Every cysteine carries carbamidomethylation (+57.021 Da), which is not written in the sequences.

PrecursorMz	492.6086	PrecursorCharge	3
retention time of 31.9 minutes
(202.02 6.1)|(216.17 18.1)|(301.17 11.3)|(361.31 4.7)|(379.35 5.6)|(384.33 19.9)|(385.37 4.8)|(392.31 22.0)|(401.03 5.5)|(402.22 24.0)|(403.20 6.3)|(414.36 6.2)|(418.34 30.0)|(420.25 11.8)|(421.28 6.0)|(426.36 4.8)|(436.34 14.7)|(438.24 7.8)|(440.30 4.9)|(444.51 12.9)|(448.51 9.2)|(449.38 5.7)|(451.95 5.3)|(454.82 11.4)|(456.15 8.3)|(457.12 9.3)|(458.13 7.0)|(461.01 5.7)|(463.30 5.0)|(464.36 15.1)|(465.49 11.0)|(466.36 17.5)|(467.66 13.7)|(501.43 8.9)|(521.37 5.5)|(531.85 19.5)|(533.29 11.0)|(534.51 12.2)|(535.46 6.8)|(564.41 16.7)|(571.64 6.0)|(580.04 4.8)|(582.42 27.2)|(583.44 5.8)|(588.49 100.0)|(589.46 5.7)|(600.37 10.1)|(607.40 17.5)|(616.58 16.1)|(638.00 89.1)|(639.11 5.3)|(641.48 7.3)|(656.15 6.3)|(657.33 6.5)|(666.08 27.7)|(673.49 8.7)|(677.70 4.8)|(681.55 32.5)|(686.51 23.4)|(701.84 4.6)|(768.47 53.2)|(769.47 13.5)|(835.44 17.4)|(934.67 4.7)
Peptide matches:
1. NSVIKVPMMNSKK	secure
Theoretical neutral mass: 1474.8000 Da | Explained intensity: 39% | Bonds covered: 7 of 12 | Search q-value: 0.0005 | Protein match: Plasma protease C1 inhibitor (SERPING1, P05155) | Residues: 317-329 | Species: Homo sapiens | Residues the ladder does not order: P7-M8, M9-K13
Fragment annotation:
607.40	y5
835.44	y7
418.34	y7++
934.67	y8
467.66	y8++
531.85	y9++
588.49	y10++
638.00	y11++
681.55	y12++
454.82	y12+++
202.02	b2
301.17	b3
414.36	b4
641.48	b6

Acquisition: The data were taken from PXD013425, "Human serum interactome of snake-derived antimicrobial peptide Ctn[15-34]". Taxon: Homo sapiens. Protease for the digest: trypsin. The spectra come from LTQ Orbitrap Velos, and fragmentation was by CID. Fragment tolerance: 0.5 m/z.